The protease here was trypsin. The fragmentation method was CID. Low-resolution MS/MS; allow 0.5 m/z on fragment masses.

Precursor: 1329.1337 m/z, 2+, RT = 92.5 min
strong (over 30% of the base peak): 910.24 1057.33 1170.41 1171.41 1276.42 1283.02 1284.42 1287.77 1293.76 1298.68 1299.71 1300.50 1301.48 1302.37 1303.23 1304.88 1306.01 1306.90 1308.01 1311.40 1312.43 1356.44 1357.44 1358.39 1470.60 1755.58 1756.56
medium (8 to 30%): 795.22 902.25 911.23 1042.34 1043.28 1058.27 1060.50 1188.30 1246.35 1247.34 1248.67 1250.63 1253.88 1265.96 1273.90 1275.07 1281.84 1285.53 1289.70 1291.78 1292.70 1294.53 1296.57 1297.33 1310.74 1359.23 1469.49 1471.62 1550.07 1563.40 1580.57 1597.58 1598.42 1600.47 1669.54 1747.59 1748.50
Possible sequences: {"DLESSEQLSAQIGELFDESQIYR": "probable, 90%"}
Formula: C114H177N29O44 | Mass error: +0.9 ppm | Precursor neutral mass: 2656.253 Da
Peak assignments: {"795.22": "y6", "910.24": "y7", "1057.33": "y8", "1170.41": "y9", "1356.44": "y11", "1597.58": "y13", "1755.58": "y15", "902.25": "b8", "1188.30": "b11", "1301.48": "b12", "1600.47": "b15", "1747.59": "b16", "1580.57": "y13-17", "1042.34": "b10-18", "1469.49": "y12 or b14-18", "911.23": "y7+i", "1058.27": "y8+i", "1171.41": "y9+i", "1357.44": "y11+i", "1748.50": "b16+i", "1756.56": "y15+i"}